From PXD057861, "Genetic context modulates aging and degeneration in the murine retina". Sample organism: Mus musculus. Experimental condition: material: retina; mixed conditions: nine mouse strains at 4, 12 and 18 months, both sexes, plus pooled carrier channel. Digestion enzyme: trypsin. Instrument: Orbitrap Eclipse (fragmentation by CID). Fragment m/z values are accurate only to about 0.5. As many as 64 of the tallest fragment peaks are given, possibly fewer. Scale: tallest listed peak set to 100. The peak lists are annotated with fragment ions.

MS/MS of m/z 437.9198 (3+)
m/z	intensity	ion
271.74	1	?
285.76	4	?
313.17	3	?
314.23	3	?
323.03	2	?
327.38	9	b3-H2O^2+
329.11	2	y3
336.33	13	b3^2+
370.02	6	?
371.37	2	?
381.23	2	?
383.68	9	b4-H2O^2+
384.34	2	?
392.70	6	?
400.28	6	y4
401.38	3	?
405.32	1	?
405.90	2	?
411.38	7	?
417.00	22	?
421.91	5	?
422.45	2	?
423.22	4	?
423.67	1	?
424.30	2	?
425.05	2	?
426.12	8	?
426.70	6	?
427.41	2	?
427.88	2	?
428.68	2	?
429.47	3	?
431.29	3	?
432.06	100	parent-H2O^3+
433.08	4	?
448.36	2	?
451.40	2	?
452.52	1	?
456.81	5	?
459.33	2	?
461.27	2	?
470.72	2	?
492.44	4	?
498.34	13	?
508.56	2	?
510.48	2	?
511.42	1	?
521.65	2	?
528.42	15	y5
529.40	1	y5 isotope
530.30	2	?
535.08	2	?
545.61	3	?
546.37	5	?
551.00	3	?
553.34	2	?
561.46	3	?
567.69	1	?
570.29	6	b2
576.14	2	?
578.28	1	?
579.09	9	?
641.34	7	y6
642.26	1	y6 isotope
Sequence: [TMTpro]-QHTLQAPGR (confidence 0.90)
Modified residues: a TMTpro tag on the N-terminus
Formula: C50[13C]7H95N17[15N]2O16
Monoisotopic mass: 1310.7380 Da
Error: -0.3 ppm
Share of listed intensity explained: 48%
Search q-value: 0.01
Taxon: Mus musculus
Observed mass: 1310.738 Da
Residues whose order the peaks leave open: Q1-H2, P7-R9